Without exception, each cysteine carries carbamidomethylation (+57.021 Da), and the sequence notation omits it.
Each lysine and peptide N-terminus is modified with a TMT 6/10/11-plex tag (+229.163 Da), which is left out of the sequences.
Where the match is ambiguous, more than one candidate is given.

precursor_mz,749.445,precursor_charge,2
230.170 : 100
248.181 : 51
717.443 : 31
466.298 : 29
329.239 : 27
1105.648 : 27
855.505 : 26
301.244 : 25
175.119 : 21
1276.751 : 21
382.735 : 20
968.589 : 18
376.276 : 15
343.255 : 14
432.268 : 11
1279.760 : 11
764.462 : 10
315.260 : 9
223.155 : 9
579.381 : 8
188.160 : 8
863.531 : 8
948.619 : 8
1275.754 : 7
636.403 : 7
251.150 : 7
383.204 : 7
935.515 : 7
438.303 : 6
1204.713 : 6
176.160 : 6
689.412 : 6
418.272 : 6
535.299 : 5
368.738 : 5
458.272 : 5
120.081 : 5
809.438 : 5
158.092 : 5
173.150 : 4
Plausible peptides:
1. VHIGQVIM[Oxidation]SIR, probability 0.99
Molecular formula: C63[13C]4H117N18[15N]O17S | Monoisotopic mass: 1496.8700 Da | Explained intensity: 64% | Bond coverage: 7 of 10 | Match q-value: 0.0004 | Measured neutral mass: 1496.875 Da
Explained peaks:
230.170 : 100 [tag ion]
248.181 : 51 [none]
717.443 : 31 [precursor-CH4SO^2]
466.298 : 29 [b2]
329.239 : 27 [b1]
1105.648 : 27 [b8-H2O]
855.505 : 26 [y8-CH4SO]
301.244 : 25 [a1]
175.119 : 21 [y1]
1276.751 : 21 [none]
382.735 : 20 [b5^2]
968.589 : 18 [y9-CH4SO]
376.276 : 15 [none]
343.255 : 14 [none]
432.268 : 11 [b6^2]
1279.760 : 11 [none]
764.462 : 10 [b5]
315.260 : 9 [none]
223.155 : 9 [none]
579.381 : 8 [b3]
188.160 : 8 [none]
863.531 : 8 [b6]
948.619 : 8 [none]
1275.754 : 7 [none]
636.403 : 7 [b4]
251.150 : 7 [none]
383.204 : 7 [none]
935.515 : 7 [none]
438.303 : 6 [a2]
1204.713 : 6 [none]
176.160 : 6 [none]
689.412 : 6 [none]
418.272 : 6 [none]
535.299 : 5 [none]
368.738 : 5 [none]
458.272 : 5 [y4-CH4SO]
120.081 : 5 [none]
809.438 : 5 [none]
158.092 : 5 [y1-NH3]
173.150 : 4 [none]

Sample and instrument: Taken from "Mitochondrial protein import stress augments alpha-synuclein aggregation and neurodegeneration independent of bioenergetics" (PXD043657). This sample is of Mus musculus origin. Sample conditions: material: spinal cord, Triton X-100 insoluble fraction; extract: 0.5% Triton X-100 insoluble fraction. Peptides were produced with trypsin as the protease. The instrument in this experiment was Orbitrap Fusion Lumos.